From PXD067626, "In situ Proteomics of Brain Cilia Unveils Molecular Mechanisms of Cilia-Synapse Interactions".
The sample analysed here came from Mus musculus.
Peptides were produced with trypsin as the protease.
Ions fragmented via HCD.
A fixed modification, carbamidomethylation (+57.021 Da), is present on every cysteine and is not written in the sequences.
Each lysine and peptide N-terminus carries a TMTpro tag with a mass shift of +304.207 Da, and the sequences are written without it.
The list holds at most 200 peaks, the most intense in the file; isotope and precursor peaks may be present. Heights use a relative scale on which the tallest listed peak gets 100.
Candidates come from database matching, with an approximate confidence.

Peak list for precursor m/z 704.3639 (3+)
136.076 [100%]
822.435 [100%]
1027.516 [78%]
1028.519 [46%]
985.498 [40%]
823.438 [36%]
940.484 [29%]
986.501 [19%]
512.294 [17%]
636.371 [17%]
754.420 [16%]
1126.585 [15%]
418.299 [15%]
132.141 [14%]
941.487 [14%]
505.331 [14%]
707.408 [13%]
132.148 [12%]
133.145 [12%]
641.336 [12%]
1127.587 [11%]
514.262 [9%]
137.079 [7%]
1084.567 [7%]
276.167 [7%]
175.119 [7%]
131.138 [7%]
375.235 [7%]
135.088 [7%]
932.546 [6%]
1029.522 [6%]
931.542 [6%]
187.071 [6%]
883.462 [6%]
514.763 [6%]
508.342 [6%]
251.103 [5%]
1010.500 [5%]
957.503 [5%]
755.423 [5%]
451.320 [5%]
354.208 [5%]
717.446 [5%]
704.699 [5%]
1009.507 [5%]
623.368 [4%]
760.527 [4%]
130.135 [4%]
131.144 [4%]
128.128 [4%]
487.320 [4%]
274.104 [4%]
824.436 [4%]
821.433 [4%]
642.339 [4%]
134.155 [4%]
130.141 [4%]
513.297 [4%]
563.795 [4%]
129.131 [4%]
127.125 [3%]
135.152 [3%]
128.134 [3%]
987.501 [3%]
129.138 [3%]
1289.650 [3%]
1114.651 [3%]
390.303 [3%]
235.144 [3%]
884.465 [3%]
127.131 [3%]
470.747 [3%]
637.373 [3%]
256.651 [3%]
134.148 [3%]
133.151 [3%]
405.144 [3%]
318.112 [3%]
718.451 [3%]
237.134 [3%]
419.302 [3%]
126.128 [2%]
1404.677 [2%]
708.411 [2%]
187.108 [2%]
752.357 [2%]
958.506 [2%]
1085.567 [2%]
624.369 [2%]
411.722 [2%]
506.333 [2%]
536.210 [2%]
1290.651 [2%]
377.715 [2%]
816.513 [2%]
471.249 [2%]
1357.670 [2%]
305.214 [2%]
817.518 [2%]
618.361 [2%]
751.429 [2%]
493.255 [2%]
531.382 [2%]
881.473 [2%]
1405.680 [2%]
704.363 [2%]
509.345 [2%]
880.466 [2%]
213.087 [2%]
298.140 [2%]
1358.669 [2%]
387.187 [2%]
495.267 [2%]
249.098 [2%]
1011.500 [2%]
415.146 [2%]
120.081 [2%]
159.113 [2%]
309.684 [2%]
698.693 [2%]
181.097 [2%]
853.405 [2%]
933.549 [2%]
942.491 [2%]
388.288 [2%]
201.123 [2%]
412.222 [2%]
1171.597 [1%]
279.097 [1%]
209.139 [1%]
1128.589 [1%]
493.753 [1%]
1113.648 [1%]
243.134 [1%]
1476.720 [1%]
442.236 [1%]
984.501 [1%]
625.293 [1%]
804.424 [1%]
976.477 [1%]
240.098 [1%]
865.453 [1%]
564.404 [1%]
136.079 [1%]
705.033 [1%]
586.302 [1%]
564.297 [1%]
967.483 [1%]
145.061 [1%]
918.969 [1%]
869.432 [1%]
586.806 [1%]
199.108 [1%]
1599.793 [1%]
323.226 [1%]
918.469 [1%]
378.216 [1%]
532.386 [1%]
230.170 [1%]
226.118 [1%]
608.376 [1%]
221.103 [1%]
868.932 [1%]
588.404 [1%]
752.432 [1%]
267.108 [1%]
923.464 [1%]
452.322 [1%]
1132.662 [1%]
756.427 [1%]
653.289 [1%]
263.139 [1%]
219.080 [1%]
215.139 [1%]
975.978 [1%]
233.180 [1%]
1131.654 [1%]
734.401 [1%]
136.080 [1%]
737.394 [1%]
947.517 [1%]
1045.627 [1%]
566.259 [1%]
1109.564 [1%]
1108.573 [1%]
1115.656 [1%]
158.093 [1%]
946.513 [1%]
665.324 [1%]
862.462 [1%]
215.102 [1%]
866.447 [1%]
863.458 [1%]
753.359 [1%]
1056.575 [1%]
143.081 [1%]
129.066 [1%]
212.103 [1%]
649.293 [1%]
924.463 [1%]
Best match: ISMADYVSGELEHVTR [secure]
PTMs: only the fixed ones; Molecular formula: C85[13C]7H148N22[15N]2O30S; Calculated monoisotopic mass: 2110.0689 Da; Backbone bonds with an ion: 15 of 15; From protein: ATP-dependent 6-phosphofructokinase, liver type (Pfkl, P12382); Protein positions: 756-771; Protein's organism: Mus musculus; Measured neutral mass: 2110.070 Da
What each peak is: 126.128 [reporter]; 127.125 [reporter]; 127.131 [reporter]; 128.128 [reporter]; 128.134 [reporter]; 129.131 [reporter]; 129.138 [reporter]; 130.135 [reporter]; 130.141 [reporter]; 131.138 [reporter]; 131.144 [reporter]; 132.141 [reporter]; 132.148 [reporter]; 133.145 [reporter]; 133.151 [reporter]; 134.148 [reporter]; 134.155 [reporter]; 135.152 [reporter]; 136.076 [imm. Y]; 137.079 [imm. Y isotope]; 145.061 [internal SG]; 158.093 [y(1)-NH3]; 159.113 [internal VS-CO]; 175.119 [y(1)]; 187.071 [internal AD]; 187.108 [internal VS]; 201.123 [internal VT]; 209.139 [internal HV-CO]; 215.139 [internal EL-CO]; 219.080 [internal SM]; 235.144 [internal YV-CO]; 237.134 [internal HV]; 243.134 [internal EL]; 249.098 [internal EH-H2O]; 251.103 [internal DY-CO]; 256.651 [y(4)++]; 263.139 [internal YV]; 267.108 [internal EH]; 274.104 [internal SGE]; 276.167 [y(2)]; 279.097 [internal DY]; 305.214 [tag ion]; 318.112 [internal MAD]; 375.235 [y(3)]; 377.715 [y(6)++]; 378.216 [y(6)++ isotope]; 387.187 [internal SGEL]; 390.303 [a(1)]; 405.144 [internal SMAD]; 418.299 [b(1)]; 419.302 [b(1) isotope]; 442.236 [y(7)++]; 470.747 [y(8)++]; 471.249 [y(8)++ isotope]; 487.320 [b(2)-H2O]; 495.267 [y(4)-NH3]; 505.331 [b(2)]; 506.333 [b(2) isotope]; 512.294 [y(4)]; 513.297 [y(4) isotope]; 514.262 [y(9)++]; 514.763 [y(9)++ isotope]; 563.795 [y(10)++]; 564.297 [y(10)++ isotope]; 608.376 [a(3)]; 618.361 [b(3)-H2O]; 636.371 [b(3)]; 637.373 [b(3) isotope]; 641.336 [y(5)]; 642.339 [y(5) isotope]; 698.693 [precursor-NH3+++]; 704.363 [precursor+++]; 704.699 [precursor+++ isotope]; 705.033 [precursor+++ 2nd isotope]; 707.408 [b(4)]; 708.411 [b(4) isotope]; 737.394 [y(6)-NH3]; 754.420 [y(6)]; 755.423 [y(6) isotope]; 756.427 [y(6) 2nd isotope]; 804.424 [b(5)-H2O]; 822.435 [b(5)]; 823.438 [b(5) isotope]; 824.436 [b(5) 2nd isotope]; 865.453 [y(7)-H2O]; 868.932 [b(13)++]; 869.432 [b(13)++ isotope]; 883.462 [y(7)]; 884.465 [y(7) isotope]; 918.469 [b(14)++]; 918.969 [b(14)++ isotope]; 923.464 [y(8)-NH3]; 924.463 [y(8)-NH3 isotope]; 940.484 [y(8)]; 941.487 [y(8) isotope]; 942.491 [y(8) 2nd isotope]; 957.503 [a(6)]; 958.506 [a(6) isotope]; 967.483 [b(6)-H2O]; 985.498 [b(6)]; 986.501 [b(6) isotope]; 987.501 [b(6) 2nd isotope]; 1009.507 [y(9)-H2O]; 1010.500 [y(9)-NH3]; 1011.500 [y(9)-NH3 isotope]; 1027.516 [y(9)]; 1028.519 [y(9) isotope]; 1029.522 [y(9) 2nd isotope]; 1056.575 [a(7)]; 1084.567 [b(7)]; 1085.567 [b(7) isotope]; 1108.573 [y(10)-H2O]; 1109.564 [y(10)-NH3]; 1126.585 [y(10)]; 1127.587 [y(10) isotope]; 1128.589 [y(10) 2nd isotope]; 1171.597 [b(8)]; 1289.650 [y(11)]; 1290.651 [y(11) isotope]; 1357.670 [b(10)]; 1358.669 [b(10) isotope]; 1404.677 [y(12)]; 1405.680 [y(12) isotope]; 1599.793 [b(12)]